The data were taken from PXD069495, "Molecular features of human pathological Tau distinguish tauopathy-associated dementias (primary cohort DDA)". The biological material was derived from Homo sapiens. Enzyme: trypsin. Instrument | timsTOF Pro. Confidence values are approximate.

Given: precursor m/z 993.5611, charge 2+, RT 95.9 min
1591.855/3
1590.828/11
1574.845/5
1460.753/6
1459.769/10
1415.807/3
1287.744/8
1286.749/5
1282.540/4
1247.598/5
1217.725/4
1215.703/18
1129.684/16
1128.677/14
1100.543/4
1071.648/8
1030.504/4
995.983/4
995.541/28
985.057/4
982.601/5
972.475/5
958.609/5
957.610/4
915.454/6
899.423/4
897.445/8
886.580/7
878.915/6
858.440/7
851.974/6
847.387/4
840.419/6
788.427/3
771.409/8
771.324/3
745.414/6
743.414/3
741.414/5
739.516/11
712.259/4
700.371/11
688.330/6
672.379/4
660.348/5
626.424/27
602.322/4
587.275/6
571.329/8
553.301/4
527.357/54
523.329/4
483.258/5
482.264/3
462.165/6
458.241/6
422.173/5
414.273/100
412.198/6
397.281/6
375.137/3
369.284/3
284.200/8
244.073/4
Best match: VALIC[Propionamide]EASGGGAFLVLPLGK
P(correct): 99%
Modified residues: propionamide on C5
Formula: C91H152N22O25S
Mass error: +2.9 ppm
Explained intensity: 69%
Backbone bonds with an ion: 14 of 19
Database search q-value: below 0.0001
Marked peaks: [(414.273, "y4"), (527.357, "y5"), (626.424, "y6"), (739.516, "y7"), (886.580, "y8"), (957.610, "y9"), (1071.648, "y11"), (1128.677, "y12"), (1215.703, "y13"), (1286.749, "y14"), (1415.807, "y15"), (851.974, "y17^2"), (284.200, "b3"), (397.281, "b4"), (571.329, "b5"), (700.371, "b6"), (771.409, "b7"), (858.440, "b8"), (915.454, "b9"), (972.475, "b10"), (1100.543, "b12"), (1247.598, "b13"), (1459.769, "b15"), (840.419, "b8-H2O"), (897.445, "b9-H2O"), (369.284, "a4"), (672.379, "a6"), (743.414, "a7"), (985.057, "p-NH3^2"), (375.137, "int C[Propionamide]EA"), (462.165, "int C[Propionamide]EAS"), (958.609, "y9 13C"), (1129.684, "y12 13C")]